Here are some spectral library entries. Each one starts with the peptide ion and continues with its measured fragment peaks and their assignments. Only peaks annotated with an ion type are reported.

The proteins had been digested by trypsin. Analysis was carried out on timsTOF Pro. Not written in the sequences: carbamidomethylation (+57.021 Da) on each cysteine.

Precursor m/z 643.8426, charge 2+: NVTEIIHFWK
426.195 (11) (b(4)-H2O)
427.189 (9) (b(4)-NH3)
444.209 (10) (b(4))
477.764 (7) (b(8)(2+))
480.260 (26) (y(3))
511.296 (11) (int(IIHF))
537.286 (37) (y(8)(2+))
557.290 (11) (b(5))
617.313 (68) (y(4))
730.391 (40) (y(5))
843.478 (38) (y(6))
972.524 (20) (y(7))
1073.570 (100) (y(8))
Probability: 0.99

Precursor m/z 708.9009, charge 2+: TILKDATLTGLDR
545.289 (26) (y(10)(2+))
561.297 (12) (y(5))
571.339 (18) (b(5))
601.839 (27) (y(11)(2+))
642.373 (19) (b(6))
674.387 (11) (y(6))
700.386 (13) (prec-NH3(2+))
775.419 (46) (y(7))
846.469 (53) (y(8))
961.484 (100) (y(9))
1089.566 (22) (y(10))
1202.657 (14) (y(11))
1203.656 (17) (y(11) iso1)
Probability: 0.99